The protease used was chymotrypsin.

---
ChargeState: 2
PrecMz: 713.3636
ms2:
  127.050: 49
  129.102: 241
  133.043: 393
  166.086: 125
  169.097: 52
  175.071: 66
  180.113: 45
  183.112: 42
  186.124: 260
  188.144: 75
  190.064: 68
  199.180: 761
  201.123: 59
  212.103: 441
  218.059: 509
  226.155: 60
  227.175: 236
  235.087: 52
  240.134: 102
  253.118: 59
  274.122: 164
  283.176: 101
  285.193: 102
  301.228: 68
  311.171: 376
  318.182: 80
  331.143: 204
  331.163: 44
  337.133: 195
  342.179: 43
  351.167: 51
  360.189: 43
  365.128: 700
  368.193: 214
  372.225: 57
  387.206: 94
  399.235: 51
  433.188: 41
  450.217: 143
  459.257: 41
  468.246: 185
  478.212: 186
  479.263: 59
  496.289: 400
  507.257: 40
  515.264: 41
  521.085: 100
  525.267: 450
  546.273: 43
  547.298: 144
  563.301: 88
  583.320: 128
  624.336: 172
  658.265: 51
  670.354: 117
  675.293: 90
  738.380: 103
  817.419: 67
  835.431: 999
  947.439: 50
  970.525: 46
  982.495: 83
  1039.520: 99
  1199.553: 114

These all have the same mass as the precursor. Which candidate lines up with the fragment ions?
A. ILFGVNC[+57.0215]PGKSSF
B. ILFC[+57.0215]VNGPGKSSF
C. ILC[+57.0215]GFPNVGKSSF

C, that is, ILC[+57.0215]GFPNVGKSSF. Ion types: b and y; matched: 6 for A, 6 for B and 12 for C.

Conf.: 99%
Explained peaks:
  166.09 y1
  253.12 y2
  468.25 y4
  525.27 y5
  624.34 y6
  738.38 y7
  835.43 y8
  982.50 y9
  1039.52 y10
  1199.55 y11
  227.18 b2
  387.21 b3
  507.26 y5-H2O
  817.42 y8-H2O
  199.18 a2
  285.19 int(VGK)
  311.17 int(PNV)
  331.14 int(LC[+57.0215]G)
  360.19 int(GKSS)
  365.13 int(C[+57.0215]GF)
  368.19 int(PNVG)
  372.23 int(VGKS)
  399.24 int(NVGK)
  478.21 int(LC[+57.0215]GF)
  496.29 int(PNVGK)
  583.32 int(PNVGKS)
  133.04 immonium C(cam)